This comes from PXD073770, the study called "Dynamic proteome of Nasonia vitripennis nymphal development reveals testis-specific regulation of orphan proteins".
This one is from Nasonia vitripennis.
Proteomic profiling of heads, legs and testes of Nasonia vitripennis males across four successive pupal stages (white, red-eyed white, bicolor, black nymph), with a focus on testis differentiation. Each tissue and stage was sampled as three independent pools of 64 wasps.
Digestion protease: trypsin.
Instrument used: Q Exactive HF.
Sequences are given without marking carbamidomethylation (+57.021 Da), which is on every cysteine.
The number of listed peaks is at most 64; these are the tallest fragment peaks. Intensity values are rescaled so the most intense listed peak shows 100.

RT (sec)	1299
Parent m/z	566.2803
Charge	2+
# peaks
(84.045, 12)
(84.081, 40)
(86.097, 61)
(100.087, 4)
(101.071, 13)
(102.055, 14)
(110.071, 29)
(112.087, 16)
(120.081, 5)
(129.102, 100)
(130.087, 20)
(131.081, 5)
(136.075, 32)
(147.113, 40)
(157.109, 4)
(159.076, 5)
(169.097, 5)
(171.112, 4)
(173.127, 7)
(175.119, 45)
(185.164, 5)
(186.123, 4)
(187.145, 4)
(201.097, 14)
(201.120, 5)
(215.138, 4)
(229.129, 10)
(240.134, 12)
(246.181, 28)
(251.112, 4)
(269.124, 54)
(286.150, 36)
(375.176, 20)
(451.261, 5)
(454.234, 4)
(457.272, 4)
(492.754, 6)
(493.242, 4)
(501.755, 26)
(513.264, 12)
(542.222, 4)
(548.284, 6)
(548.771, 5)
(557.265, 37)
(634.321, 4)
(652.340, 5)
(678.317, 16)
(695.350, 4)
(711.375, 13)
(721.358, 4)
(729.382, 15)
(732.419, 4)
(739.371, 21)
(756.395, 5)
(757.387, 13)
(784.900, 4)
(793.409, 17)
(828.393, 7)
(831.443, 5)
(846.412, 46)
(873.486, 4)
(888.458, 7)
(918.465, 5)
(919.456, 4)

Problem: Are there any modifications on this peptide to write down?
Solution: Yes, as follows: dioxidation on W8.

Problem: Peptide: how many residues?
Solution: Its length is 9 residues.

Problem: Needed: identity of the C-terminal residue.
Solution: Arginine, i.e. R.

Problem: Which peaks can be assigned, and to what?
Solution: Imm-E-H2O 84.05 | a(1) 102.06 | Imm-R-NH3 112.09 | y(1)-H2O 157.11 | y(1) 175.12 | b(2)-NH3 269.12 | b(2) 286.15 | y(6)++ 375.18 | b(4) 454.23 | y(8)-H2O++ 492.75 | y(8)-NH3++ 493.24 | y(8)++ 501.76 | prec-H2O++ 557.27 | b(6)-H2O 634.32 | b(6) 652.34 | y(5) 678.32 | a(7) 711.38 | b(7)-H2O 721.36 | b(7) 739.37 | y(7)-H2O 828.39 | y(7) 846.41

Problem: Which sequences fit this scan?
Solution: ERPAPTSW[Dioxidation]R
Conf.: strong

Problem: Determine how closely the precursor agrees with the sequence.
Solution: The theoretical value, m/z 566.2807, yields a relative error of -0.7 ppm.

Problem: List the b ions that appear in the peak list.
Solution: b2, b4, b6 and b7.

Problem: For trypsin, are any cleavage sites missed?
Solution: No site was missed.